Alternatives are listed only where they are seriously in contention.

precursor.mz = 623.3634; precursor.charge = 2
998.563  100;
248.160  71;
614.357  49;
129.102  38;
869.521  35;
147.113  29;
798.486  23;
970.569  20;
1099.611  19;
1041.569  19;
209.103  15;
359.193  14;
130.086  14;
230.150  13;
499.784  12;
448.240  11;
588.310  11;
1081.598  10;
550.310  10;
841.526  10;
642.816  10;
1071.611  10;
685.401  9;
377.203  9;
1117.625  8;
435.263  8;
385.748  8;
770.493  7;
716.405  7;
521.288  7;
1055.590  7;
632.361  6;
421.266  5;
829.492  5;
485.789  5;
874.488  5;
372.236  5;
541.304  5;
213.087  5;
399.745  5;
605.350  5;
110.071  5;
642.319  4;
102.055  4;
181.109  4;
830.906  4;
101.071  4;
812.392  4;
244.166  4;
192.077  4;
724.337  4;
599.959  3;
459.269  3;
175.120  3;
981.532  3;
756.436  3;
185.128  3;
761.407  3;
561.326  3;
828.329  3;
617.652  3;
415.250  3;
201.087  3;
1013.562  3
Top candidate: SKRLEALAETK (99%)
Elemental formula: C53H96N16O18
Theoretical neutral mass: 1244.7089 Da
Precursor neutral mass: 1244.712 Da
Stretches of unproven order: S1-R3
Matched peaks: y1 +K = 147.113, y2 +T = 248.160, y3 +E = 377.203, y4 +A = 448.240, y5 +L = 561.326, y6 +A = 632.361, y7 +E = 761.407, y8 +L = 874.488, b3 +SKR = 372.236, b5 +LE = 614.357, b6 +A = 685.401, b7 +L = 798.486, b7^2 = 399.745, b8 +A = 869.521, b8^2 = 435.263, b9 +E = 998.563, b9^2 = 499.784, b10 +T = 1099.611, b10^2 = 550.310, y1-18 = 129.102, y1-17 = 130.086, y2-18 = 230.150, y3-18 = 359.193, y9-17 = 1013.562, b9-17 = 981.532, b10-18 = 1081.598, b10-18^2 = 541.304, a7 = 770.493, a8 = 841.526, a9 = 970.569, a10 = 1071.611, internal AL = 185.128, internal EA = 201.087, imm. E = 102.055

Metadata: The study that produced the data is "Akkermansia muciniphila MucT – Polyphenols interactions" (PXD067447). Biological source: Akkermansia muciniphila ATCC BAA-835. The sample: strain: MucT (ATCC BAA-835); material: cells; medium: basal medium; treatment: vehicle control; time: 21 h. The sample was digested using trypsin. Spectra were recorded on Orbitrap Exploris 480 using HCD fragmentation.